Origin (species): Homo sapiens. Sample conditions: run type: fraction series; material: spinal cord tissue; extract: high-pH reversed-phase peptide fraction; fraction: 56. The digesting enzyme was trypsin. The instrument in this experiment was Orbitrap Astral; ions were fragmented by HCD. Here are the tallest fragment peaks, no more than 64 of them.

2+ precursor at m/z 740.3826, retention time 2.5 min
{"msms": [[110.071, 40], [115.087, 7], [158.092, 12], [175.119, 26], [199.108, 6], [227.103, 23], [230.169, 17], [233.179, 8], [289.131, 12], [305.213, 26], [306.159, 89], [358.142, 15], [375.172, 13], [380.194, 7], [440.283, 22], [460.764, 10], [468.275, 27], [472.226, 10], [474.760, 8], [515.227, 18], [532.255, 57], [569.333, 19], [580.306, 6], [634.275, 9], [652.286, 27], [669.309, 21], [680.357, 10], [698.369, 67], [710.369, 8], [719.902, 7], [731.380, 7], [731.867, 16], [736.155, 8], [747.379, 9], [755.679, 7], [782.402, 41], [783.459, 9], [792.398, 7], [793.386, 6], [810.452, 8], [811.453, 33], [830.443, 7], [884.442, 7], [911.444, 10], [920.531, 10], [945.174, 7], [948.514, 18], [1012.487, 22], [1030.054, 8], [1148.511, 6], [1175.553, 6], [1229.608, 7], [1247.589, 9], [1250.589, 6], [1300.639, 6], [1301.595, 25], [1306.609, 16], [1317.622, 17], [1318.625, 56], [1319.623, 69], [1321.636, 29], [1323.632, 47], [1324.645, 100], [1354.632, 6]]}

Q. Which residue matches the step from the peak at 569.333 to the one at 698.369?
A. Gap: 129.036 | Match: glutamate (E) | Residue mass: 129.043

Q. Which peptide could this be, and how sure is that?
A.
1. [TMTpro]-YTEIHPEMR, 99%

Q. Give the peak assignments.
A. 110.071 Imm-H | 158.092 y1-NH3 | 175.119 y1 | 199.108 int PE-CO | 227.103 int PE | 289.131 y2-NH3 | 305.213 tag ion | 306.159 y2 | 358.142 int PEM | 380.194 int EIH | 440.283 a1 | 468.275 b1 | 474.760 b5 2+ | 515.227 y4-NH3 | 532.255 y4 | 569.333 b2 | 652.286 y5-NH3 | 669.309 y5 | 680.357 b3-H2O | 698.369 b3 | 731.380 precursor-H2O 2+ | 731.867 precursor-NH3 2+ | 782.402 y6 | 783.459 a4 | 811.453 b4 | 911.444 y7 | 948.514 b5 | 1012.487 y8